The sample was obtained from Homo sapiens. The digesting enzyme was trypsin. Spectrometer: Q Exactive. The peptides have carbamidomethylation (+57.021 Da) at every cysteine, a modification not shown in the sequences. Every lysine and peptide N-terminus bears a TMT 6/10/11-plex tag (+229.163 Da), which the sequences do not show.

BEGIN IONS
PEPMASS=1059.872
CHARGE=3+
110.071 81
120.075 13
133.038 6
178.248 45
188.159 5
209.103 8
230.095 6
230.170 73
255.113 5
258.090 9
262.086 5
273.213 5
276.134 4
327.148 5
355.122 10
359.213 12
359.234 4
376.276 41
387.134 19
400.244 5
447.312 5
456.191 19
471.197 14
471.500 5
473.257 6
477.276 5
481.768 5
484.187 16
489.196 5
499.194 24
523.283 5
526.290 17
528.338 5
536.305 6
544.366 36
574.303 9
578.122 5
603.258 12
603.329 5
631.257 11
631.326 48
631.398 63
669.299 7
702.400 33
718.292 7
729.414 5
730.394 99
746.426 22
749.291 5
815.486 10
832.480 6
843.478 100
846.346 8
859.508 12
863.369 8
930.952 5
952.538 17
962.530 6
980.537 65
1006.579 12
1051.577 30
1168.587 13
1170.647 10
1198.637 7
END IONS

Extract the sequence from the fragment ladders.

Precursor record: m/z 1059.872 | charge 3+ | neutral mass 3176.594 Da.

The y-ion series, read from the C-terminus, with a start of 19.018 (water plus a proton):
y1 376.276: +357.258 = K(+229.16)
y2 447.312: +71.036 = A
y3 544.366: +97.054 = P
y4 631.398: +87.032 = S
y5 746.426: +115.028 = D
y6 859.508: +113.082 = L/I
y7 1006.579: +147.071 = F
Subtract the last y ion from the whole peptide (MH+): 2171.02 = an unassigned stretch

Beginning at a proton (1.007), read the b ions from the N-terminus:
b1 359.213: +358.206 = E with the terminal +229.16
b2 473.257: +114.044 = N
b3 574.303: +101.046 = T
b4 631.326: +57.023 = G
b5 730.394: +99.068 = V
b6 843.478: +113.084 = L/I
b7 980.537: +137.059 = H
b8 1051.577: +71.040 = A
b9 1198.637: +147.060 = F

The complement of y 1006.579 lies 973.39 from b 1198.637: an unassigned stretch

That gives ENTGVLHAF[gap 973.39]FLDSPAK; these steps do not settle the rest. Each L may be isoleucine.

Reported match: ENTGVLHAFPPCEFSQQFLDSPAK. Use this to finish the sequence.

The gap of 973.39 is PPC[Carbamidomethyl]EFSQQ, calculated 973.396.
Peptide mass: 3176.601 Da (calculated).

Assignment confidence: very strong
Ion assignments: {"y1": 376.276, "y2": 447.312, "y3": 544.366, "y4": 631.398, "y5": 746.426, "y6": 859.508, "y7": 1006.579, "b1": 359.213, "b2": 473.257, "b3": 574.303, "b4": 631.326, "b5": 730.394, "b6": 843.478, "b7": 980.537, "b8": 1051.577, "b8 2+": 526.290, "b9": 1198.637, "b7-H2O": 962.530, "b7-H2O 2+": 481.768, "a4": 603.329, "a5": 702.400, "a6": 815.486, "a7": 952.538, "a9": 1170.647, "internal HA": 209.103, "internal PC-CO": 230.095, "internal PC": 258.090, "internal QF": 276.134, "internal PCE": 387.134, "internal PPCE": 484.187, "internal PPCEF": 631.257, "internal PPCEFS": 718.292, "internal PCEFSQ": 749.291, "H immonium": 110.071, "cleaved tag": 230.170}